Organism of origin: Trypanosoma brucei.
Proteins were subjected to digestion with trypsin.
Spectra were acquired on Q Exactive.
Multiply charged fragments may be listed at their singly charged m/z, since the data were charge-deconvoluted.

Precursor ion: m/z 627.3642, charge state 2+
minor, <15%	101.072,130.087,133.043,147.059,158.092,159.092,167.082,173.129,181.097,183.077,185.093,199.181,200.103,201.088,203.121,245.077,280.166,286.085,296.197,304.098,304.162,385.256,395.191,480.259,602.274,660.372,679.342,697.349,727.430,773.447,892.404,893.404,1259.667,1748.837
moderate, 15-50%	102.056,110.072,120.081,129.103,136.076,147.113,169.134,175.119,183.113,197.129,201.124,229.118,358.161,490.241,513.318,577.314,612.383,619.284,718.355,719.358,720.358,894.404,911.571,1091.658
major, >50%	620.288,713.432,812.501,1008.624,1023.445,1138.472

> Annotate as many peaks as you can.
{"101.072": "imm. Q", "158.092": "y1-NH3", "175.119": "y1", "296.197": "internal PVV", "385.256": "y3", "513.318": "y4", "612.383": "y5", "713.432": "y6", "812.501": "y7", "911.571": "y8", "1008.624": "y9", "1091.658": "y10-H2O"}

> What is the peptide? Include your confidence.
SGTPVVTVQPLR
P(correct): 99%
Lower-ranked matches: none in contention

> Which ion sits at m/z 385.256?
You are looking at y3 at m/z 385.256, which corresponds to the last 3 residues (PLR), charge 1+.

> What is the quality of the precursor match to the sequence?
By calculation the m/z is 627.3642, which means an error of -0.1 ppm.